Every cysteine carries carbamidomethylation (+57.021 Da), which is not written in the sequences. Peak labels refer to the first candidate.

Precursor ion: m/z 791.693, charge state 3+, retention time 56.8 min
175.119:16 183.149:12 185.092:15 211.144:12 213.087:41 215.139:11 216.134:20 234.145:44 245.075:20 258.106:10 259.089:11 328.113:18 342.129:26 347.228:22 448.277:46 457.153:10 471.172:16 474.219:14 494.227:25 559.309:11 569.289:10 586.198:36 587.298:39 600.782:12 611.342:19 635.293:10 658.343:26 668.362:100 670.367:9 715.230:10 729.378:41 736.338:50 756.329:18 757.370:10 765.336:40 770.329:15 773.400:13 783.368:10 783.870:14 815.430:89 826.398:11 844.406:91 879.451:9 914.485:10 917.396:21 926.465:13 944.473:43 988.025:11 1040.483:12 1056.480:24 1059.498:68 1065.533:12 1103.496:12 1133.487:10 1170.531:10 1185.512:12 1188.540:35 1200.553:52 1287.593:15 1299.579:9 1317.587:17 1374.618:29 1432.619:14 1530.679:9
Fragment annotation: 185.092 internal-DP-CO, 213.087 internal-DP, 215.139 internal-TL, 216.134 b2, 234.145 y2, 245.075 internal-DE, 258.106 internal-AAD, 328.113 internal-DPD, 342.129 internal-PDE, 347.228 y3, 448.277 y4, 471.172 internal-PDEE, 474.219 b4, 559.309 a5, 569.289 b5-H2O, 586.198 internal-PDEED, 587.298 b5, 611.342 y5, 658.343 b6, 668.362 y6, 729.378 b7, 756.329 y13-H2O^2+, 765.336 y13^2+, 815.430 y7, 826.398 b8-H2O, 844.406 b8, 926.465 y8-H2O, 944.473 y8, 1056.480 b10, 1059.498 y9, 1170.531 y10-H2O, 1188.540 y10, 1299.579 y11-H2O, 1317.587 y11, 1432.619 y12
Putative peptide: SKEEIAADPDEEDEFGYTLSK
ID confidence: 99%
Bond coverage: 17 of 20
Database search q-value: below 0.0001
Measured neutral mass: 2372.057 Da
Residues whose order the peaks leave open: S1-K2, S20-K21

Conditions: The sample comes from Nasonia vitripennis. Peptides were produced with trypsin as the protease. The instrument used was Q Exactive HF.